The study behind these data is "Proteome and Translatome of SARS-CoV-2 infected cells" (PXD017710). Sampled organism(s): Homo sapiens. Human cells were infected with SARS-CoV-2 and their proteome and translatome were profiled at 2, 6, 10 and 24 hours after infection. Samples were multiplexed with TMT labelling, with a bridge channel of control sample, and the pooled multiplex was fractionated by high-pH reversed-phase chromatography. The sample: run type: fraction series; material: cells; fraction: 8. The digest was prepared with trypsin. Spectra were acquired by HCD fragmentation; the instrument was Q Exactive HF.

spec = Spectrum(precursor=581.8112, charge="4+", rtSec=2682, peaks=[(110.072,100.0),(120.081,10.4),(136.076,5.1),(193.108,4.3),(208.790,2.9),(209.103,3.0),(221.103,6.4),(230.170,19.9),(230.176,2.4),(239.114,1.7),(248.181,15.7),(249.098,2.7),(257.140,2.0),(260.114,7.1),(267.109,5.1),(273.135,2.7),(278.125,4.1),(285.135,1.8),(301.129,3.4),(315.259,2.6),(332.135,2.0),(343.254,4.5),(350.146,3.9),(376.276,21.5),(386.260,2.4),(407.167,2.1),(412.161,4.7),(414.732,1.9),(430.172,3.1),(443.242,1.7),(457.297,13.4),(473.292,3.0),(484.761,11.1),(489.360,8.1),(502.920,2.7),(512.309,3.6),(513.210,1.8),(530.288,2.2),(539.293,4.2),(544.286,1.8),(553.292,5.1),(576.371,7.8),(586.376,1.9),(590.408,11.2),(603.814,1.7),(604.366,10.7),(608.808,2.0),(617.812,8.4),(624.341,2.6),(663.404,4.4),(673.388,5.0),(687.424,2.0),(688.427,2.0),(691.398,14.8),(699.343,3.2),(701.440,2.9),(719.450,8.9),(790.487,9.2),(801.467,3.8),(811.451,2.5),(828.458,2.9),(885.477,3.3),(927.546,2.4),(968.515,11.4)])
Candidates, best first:
1) [TMT6plex]-LNFSHGT[Dehydrated]HEYHAETIK[TMT6plex] (high)
Mods: a TMT 6/10/11-plex tag on the N-terminus, dehydration on T7 and a TMT 6/10/11-plex tag on K16
Molecular formula: C100[13C]8H160N26[15N]2O29
Calculated monoisotopic mass: 2323.2115 Da
Precursor error: +1.8 ppm
Backbone bonds with an ion: 15 of 15
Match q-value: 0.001
Taxon: Homo sapiens
Measured neutral mass: 2323.216 Da
Stretches of unproven order: none
Peak assignments: 110.072 -> H immonium, 120.081 -> F immonium, 136.076 -> Y immonium, 193.108 -> T[Dehydrated]H-CO internal, 209.103 -> HA internal, 221.103 -> T[Dehydrated]H internal, 230.170 -> cleaved tag, 239.114 -> HE-CO internal, 249.098 -> HE-H2O internal, 260.114 -> HGT[Dehydrated]-H2O internal, 267.109 -> HE internal, 273.135 -> YH-CO internal, 278.125 -> HGT[Dehydrated] internal, 301.129 -> YH internal, 315.259 -> a1, 332.135 -> T[Dehydrated]HE-H2O internal, 343.254 -> b1, 350.146 -> T[Dehydrated]HE internal, 376.276 -> y1, 407.167 -> GT[Dehydrated]HE internal, 412.161 -> HEY-H2O internal, 414.732 -> b5++, 430.172 -> HEY internal, 443.242 -> b6++, 457.297 -> b2, 484.761 -> b7++, 489.360 -> y2, 513.210 -> T[Dehydrated]HEY internal, 544.286 -> b8-H2O++, 553.292 -> b8++, 576.371 -> a3, 590.408 -> y3, 604.366 -> b3, 608.808 -> b9-H2O++, 617.812 -> b9++, 663.404 -> a4, 673.388 -> b4-H2O, 691.398 -> b4, 699.343 -> b10++, 701.440 -> y4-H2O, 719.450 -> y4, 790.487 -> y5, 828.458 -> b5, 885.477 -> b6, 927.546 -> y6, 968.515 -> b7